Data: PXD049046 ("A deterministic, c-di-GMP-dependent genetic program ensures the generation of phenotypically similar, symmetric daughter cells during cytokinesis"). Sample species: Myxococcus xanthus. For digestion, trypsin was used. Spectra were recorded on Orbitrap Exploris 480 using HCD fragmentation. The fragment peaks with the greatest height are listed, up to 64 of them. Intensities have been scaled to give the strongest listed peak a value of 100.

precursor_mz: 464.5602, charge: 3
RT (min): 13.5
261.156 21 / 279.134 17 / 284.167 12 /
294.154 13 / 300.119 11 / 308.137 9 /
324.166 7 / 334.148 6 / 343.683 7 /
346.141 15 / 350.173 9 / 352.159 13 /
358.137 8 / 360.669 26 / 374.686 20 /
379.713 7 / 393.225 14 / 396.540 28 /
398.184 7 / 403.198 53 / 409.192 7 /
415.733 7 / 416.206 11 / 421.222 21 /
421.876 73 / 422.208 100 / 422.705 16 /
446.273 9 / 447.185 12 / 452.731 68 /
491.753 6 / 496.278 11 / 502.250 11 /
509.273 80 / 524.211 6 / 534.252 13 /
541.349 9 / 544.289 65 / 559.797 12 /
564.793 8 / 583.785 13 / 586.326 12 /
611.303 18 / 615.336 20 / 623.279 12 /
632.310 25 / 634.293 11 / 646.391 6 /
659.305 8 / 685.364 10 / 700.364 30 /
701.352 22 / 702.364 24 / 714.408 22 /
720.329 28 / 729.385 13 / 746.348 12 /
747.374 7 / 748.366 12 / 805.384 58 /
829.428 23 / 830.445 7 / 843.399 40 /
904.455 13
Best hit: GAPVSHPSDPWNK
P(correct): 99%
Also possible: nothing close
Elemental formula: C62H90N18O19
Calculated mass: 1390.6630 Da
Precursor mass error: -3.0 ppm
Share of listed intensity explained: 33%
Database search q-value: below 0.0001
Protein match: NADH-quinone oxidoreductase subunit I (nuoI, Q1D8T0)
Residues: 178-190
Organism: Myxococcus xanthus
Ions assigned: y2 = 261.16; internal-PSD = 300.12; internal-VSH = 324.17; internal-PWN = 398.18; internal-PVSH = 421.22; y11³⁺ = 421.88; y7²⁺ = 422.21; y9²⁺ = 534.25; y4 = 544.29; y10²⁺ = 583.79; b12²⁺ = 623.28; y11²⁺ = 632.31; y6 = 746.35; y7 = 843.40